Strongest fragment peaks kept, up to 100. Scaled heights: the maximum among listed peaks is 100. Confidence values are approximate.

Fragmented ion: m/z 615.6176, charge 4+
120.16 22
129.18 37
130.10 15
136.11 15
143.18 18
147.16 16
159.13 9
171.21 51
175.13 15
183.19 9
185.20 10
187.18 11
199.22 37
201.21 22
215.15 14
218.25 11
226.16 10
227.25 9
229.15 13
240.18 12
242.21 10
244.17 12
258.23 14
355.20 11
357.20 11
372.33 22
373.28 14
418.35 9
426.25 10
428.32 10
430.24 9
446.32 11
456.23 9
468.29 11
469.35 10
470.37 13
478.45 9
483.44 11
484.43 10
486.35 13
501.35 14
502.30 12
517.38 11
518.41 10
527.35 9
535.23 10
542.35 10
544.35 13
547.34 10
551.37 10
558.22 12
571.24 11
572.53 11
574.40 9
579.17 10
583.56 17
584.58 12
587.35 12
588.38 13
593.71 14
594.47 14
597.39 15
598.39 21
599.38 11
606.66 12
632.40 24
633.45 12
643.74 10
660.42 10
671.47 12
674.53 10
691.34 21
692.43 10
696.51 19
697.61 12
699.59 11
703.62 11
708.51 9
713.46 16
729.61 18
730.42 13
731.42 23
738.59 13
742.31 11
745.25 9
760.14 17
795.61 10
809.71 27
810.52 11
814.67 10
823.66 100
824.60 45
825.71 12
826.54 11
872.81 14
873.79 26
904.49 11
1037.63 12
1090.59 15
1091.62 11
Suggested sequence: IIKIDIIDEQLKPVQVLEPQK
Reliability: very strong
Alternative assignments: none in contention
Chemical formula: C113H195N27O33
Error: +0.1 ppm
Intensity explained: 18%
Backbone bonds with an ion: 8 of 20
From protein: Twinfilin (A0A913XZK1)
Protein's organism: Exaiptasia diaphana
Precursor neutral mass: 2458.441 Da
Annotated peaks: 147.16 is y1; 372.33 is y3; 501.35 is y4; 713.46 is y6; 1037.63 is y9; 696.51 is b6; 809.71 is b7; 527.35 is b9++; 129.18 is y1-H2O; 258.23 is y2-NH3; 597.39 is y5-NH3; 199.22 is a2; 583.56 is y10++ or b5; 810.52 is b7 13C

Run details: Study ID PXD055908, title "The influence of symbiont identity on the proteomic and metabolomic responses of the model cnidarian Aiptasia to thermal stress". The specimen is from Exaiptasia diaphana. The study asks how the identity of the dinoflagellate symbiont (native Breviolum minutum versus non-native Symbiodinium microadriaticum or Durusdinium trenchii) shapes the host proteome and metabolome response of the anemone Aiptasia to heat stress. Inoculated anemones were kept at control temperature or ramped to 32 °C, with 5 replicate jars per symbiont and temperature, and the host fraction was analysed. Experimental condition: material: host tissue fraction (symbionts removed). Protease: trypsin. Mass spectrometer Orbitrap Fusion Lumos, fragmentation HCD. Expect fragment mass errors of up to 0.5 m/z.